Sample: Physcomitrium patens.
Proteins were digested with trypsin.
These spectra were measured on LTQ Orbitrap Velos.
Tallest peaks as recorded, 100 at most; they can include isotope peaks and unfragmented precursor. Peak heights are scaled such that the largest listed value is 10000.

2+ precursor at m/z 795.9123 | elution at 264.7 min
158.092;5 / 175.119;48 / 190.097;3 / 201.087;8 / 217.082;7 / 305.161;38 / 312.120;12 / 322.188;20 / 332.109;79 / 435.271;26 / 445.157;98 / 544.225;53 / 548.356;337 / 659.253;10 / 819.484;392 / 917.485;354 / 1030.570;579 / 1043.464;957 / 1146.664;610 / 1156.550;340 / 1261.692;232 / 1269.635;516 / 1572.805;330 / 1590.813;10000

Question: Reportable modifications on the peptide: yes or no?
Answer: The answer is yes: acetylation on the N-terminus.

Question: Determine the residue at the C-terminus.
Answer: R, that is, arginine.

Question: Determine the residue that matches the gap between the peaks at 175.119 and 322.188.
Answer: The peaks are 147.069 apart, matching phenylalanine (F) with residue mass 147.068.

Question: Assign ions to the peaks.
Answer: 158.092 [y(1)-NH3], 175.119 [y(1)], 201.087 [b(2)], 305.161 [y(2)-NH3], 312.120 [b(3)-H2O], 322.188 [y(2)], 332.109 [internal SED], 435.271 [y(3)], 445.157 [b(4)], 544.225 [b(5)], 548.356 [y(4)], 819.484 [y(6)], 917.485 [y(7)-NH3], 1030.570 [y(8)-NH3], 1043.464 [b(9)], 1146.664 [y(9)], 1156.550 [b(10)], 1261.692 [y(10)], 1269.635 [b(11)], 1590.813 [precursor]

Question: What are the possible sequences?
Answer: [+42.0106]-ASEDVLDRDLLFR
Estimated probability: 0.99

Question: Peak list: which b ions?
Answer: b2, b4, b5, b9, b10 and b11.

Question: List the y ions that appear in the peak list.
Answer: y1, y2, y3, y4, y6, y9 and y10.

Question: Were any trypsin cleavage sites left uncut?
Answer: 1: after R8.

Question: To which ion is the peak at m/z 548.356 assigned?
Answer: The ion observed at m/z 548.356 is y(4). It represents the last 4 residues (LLFR), charge 1+.